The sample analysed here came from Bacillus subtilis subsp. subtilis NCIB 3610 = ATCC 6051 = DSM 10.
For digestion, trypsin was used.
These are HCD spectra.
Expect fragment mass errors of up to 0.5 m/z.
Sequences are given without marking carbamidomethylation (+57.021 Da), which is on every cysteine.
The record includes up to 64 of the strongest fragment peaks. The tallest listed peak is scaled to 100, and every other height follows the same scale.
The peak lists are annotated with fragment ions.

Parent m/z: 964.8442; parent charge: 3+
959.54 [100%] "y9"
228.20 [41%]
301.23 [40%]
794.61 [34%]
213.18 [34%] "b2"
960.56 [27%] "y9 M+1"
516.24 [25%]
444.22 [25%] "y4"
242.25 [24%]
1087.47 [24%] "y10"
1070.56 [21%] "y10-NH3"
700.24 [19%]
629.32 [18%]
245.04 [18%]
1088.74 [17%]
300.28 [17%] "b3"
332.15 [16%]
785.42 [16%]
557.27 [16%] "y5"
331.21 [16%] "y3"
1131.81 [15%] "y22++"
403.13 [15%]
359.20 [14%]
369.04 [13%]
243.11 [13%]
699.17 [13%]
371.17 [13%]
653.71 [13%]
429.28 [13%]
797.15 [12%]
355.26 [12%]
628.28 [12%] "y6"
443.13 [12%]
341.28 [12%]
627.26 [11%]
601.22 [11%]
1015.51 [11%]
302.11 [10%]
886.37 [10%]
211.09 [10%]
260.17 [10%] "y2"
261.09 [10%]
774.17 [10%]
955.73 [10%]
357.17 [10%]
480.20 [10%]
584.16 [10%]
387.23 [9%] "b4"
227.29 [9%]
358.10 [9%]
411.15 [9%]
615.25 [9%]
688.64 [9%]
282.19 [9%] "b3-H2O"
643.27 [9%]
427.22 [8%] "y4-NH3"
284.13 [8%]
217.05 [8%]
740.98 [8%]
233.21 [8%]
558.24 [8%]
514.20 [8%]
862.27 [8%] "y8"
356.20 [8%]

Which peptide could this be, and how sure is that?
IVSSPM[Oxidation]GGSFGGKDELNIQPYAALLALK
Conf.: 0.99